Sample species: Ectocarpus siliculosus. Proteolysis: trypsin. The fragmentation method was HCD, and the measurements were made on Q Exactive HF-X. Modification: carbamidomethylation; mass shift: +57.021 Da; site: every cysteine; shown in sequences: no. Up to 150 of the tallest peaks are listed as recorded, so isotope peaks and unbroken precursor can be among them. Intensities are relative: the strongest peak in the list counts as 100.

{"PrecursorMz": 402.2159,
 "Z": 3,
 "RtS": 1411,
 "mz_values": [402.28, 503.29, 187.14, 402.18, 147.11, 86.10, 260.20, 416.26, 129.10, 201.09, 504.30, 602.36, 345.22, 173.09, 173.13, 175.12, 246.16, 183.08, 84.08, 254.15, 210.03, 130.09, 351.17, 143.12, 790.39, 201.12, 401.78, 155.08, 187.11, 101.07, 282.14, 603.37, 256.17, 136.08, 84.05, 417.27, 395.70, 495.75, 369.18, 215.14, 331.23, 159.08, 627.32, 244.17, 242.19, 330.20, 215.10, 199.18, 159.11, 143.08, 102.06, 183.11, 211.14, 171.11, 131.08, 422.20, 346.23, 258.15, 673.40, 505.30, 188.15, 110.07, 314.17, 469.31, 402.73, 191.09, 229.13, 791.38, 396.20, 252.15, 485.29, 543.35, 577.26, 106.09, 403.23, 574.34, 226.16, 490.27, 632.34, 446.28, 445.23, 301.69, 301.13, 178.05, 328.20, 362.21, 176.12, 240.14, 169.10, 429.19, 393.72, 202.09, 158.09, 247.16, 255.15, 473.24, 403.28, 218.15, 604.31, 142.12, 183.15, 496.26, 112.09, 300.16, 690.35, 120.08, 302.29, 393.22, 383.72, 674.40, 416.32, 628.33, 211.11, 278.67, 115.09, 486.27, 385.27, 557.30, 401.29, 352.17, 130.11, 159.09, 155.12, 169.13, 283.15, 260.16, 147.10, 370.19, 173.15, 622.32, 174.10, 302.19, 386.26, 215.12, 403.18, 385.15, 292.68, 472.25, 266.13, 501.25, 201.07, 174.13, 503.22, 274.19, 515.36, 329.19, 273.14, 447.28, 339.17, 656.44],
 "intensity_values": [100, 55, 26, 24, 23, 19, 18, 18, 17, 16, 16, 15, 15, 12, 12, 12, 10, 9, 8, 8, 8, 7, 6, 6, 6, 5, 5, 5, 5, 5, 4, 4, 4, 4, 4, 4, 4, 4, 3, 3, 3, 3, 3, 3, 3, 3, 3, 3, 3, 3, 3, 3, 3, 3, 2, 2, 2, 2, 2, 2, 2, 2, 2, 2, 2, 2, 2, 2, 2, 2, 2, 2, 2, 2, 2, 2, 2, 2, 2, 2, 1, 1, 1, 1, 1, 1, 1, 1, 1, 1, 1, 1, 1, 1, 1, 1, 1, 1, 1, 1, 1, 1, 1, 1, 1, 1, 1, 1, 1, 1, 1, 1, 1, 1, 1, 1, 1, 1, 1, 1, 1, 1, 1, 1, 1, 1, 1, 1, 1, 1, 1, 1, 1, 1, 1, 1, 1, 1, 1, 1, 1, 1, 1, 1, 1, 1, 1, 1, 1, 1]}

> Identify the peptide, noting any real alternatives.
TLTVYHQSQK
Confidence in the match: 0.99
Close rivals: none

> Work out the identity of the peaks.
  147.11 y1
  362.21 y3
  490.27 y4
  627.32 y5
  314.17 y5²⁺
  790.39 y6
  395.70 y6²⁺
  445.23 y7²⁺
  495.75 y8²⁺
  215.14 b2
  129.10 y1-H2O
  130.09 y1-NH3
  258.15 y2-NH3
  173.09 y3-NH3²⁺
  472.25 y4-H2O
  473.24 y4-NH3
  187.14 a2
  429.19 int(YHQ)
  501.25 int(TVYH)
  84.05 Q-NH3 immonium
  84.08 K-NH3 immonium
  86.10 L/I immonium
  101.07 Q immonium
  110.07 H immonium
  136.08 Y immonium
  130.11 y1-H2O iso1
  188.15 a2 iso1
  396.20 y6²⁺ iso1
  496.26 y8²⁺ iso1
  628.33 y5 iso1
  791.38 y6 iso1

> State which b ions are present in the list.
b2.

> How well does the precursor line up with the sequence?
The expected m/z is 402.2155, making the error +0.9 ppm.